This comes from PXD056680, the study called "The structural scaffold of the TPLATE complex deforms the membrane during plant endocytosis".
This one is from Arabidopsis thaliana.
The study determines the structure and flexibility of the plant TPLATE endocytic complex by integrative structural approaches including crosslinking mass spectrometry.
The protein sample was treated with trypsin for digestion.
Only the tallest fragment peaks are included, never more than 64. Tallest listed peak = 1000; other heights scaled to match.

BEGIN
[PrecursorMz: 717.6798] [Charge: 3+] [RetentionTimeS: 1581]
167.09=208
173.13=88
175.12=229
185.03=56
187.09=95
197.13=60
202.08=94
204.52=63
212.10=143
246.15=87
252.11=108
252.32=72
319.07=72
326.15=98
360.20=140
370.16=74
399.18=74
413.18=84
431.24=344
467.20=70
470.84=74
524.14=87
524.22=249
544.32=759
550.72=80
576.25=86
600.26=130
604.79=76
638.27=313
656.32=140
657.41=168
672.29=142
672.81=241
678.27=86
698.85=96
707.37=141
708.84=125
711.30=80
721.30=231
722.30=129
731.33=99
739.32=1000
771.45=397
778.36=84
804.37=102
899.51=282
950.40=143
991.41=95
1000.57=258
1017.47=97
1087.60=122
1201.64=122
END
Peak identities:
y1 +R: 175.12
y2 +A: 246.15
y3 +N: 360.20
y4 +A: 431.24
y5 +L: 544.32
y6 +I: 657.41
y7 +N: 771.45
y8 +Q: 899.51
y9 +T: 1000.57
y10 +S: 1087.60
y11 +N: 1201.64
b2 +H[Carbamidomethyl]G: 252.11
b4 +NT: 467.20
b5 +G: 524.22
b6 +N: 638.27
b7 +T: 739.32
b7^2: 370.16
b9 +PN: 950.40
b11^2 +NS: 576.25
b15^2: 804.37
b7-18: 721.30
b7-17: 722.30
a1: 167.09
int(NS): 202.08
int(PN): 212.10
int(PNN): 326.15
int(PNNS): 413.18
Leading candidate: H[Carbamidomethyl]GNTGNTPNNSTQNILANAR, 0.45; else [Carbamidomethyl]-HGNTGNTPNNSTQNILANAR, 0.25; else another sequence or form, 0.30
Same sequence; the site is what is uncertain.
Observed mass: 2150.018 Da